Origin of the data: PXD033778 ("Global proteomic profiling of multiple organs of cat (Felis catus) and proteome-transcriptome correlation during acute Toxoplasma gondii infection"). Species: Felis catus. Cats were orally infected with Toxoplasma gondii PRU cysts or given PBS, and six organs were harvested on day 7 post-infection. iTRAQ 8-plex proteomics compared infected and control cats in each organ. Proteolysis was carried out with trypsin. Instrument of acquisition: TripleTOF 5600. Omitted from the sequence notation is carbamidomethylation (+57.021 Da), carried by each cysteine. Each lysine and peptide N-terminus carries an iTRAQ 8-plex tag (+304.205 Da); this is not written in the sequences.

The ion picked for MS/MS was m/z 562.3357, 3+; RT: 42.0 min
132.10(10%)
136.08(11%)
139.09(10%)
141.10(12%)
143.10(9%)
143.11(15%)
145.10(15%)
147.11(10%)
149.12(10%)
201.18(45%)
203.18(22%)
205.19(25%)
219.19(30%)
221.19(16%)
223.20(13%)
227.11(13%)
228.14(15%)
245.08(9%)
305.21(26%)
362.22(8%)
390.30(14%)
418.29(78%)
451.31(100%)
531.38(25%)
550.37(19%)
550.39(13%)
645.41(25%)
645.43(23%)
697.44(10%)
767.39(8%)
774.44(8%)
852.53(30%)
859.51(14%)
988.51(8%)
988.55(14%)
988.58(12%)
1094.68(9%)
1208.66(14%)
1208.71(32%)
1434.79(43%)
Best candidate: ILNVDEFVK [confident]
Modifications: only the fixed ones | Formula: C64[13C]14H129N17[15N]2O21 | Monoisotopic mass: 1684.0021 Da | Error: -10.0 ppm | Share of listed intensity explained: 34% | Bond coverage: 6 of 8 | Taxon: Felis catus | Stretches of unproven order: V4-D5, F7-V8
Annotated peaks: y1 451.31, y3 697.44, b1 418.29, b2 531.38, b3 645.41, b5 859.51, b6 988.55, a1 390.30